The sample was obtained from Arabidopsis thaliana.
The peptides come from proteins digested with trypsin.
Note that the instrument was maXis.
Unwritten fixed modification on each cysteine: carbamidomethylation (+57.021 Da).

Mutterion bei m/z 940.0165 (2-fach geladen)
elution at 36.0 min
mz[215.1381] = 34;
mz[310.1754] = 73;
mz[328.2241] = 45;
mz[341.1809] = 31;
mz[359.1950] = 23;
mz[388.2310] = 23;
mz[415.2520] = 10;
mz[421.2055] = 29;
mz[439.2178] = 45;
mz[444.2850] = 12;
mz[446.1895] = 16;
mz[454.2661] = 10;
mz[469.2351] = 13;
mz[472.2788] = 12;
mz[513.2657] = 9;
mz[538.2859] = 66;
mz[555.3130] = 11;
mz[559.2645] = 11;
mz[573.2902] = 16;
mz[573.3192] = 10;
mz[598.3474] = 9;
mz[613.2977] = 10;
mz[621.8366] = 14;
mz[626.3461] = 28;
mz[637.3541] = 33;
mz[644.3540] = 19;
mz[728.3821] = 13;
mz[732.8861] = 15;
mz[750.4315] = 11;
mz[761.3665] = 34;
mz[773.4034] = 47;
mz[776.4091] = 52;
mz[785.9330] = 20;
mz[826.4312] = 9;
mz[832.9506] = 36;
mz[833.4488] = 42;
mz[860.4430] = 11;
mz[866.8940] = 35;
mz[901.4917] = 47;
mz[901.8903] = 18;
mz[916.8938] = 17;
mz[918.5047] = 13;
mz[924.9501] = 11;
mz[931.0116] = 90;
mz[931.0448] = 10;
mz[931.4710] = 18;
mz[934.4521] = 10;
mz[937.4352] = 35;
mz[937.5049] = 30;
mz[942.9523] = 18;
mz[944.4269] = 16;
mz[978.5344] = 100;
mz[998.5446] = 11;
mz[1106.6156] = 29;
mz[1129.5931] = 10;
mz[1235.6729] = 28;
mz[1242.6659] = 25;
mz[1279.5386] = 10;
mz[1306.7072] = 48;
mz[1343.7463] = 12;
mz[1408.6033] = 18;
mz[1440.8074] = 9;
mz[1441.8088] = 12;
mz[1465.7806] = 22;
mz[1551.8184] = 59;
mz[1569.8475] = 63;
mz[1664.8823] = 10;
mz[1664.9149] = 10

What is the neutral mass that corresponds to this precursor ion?
1878.018 Da, found by subtracting 1.00728 from the m/z and multiplying the difference by 2.

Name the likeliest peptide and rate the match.
TIISGTAEKPMIVVEYK, probability 0.99

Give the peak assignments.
{"y2": 310.1754, "y3": 439.2178, "y4": 538.2859, "y5": 637.3541, "y6": 750.4315, "y8": 978.5344, "y9": 1106.6156, "y10": 1235.6729, "y11": 1306.7072, "y13²⁺": 732.8861, "y14": 1551.8184, "y14²⁺": 776.4091, "y15": 1664.8823, "y15²⁺": 832.9506, "b2": 215.1381, "b3": 328.2241, "b4": 415.2520, "b5": 472.2788, "b6": 573.3192, "b7": 644.3540, "b8": 773.4034, "b9": 901.4917, "b10": 998.5446, "b11": 1129.5931, "b12": 1242.6659, "b12²⁺": 621.8366, "b14": 1440.8074, "b15": 1569.8475, "y3-H2O": 421.2055, "b5-H2O": 454.2661, "b6-H2O": 555.3130, "b7-H2O": 626.3461, "p-H2O²⁺": 931.0116, "y15²⁺+i": 833.4488, "b14+i": 1441.8088}

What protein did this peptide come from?
Heat shock 70 kDa protein 2 (HSP70-2, P22954), residues 96 to 112.

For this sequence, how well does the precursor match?
The theoretical m/z is 940.0159, which gives an error of +0.6 ppm.

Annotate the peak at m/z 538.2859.
At m/z 538.2859 the ion is y4, which denotes the last 4 residues (VEYK), charge 1+.

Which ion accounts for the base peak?
The m/z 978.5344 peak is y8, meaning the last 8 residues (PMIVVEYK), charge 1+.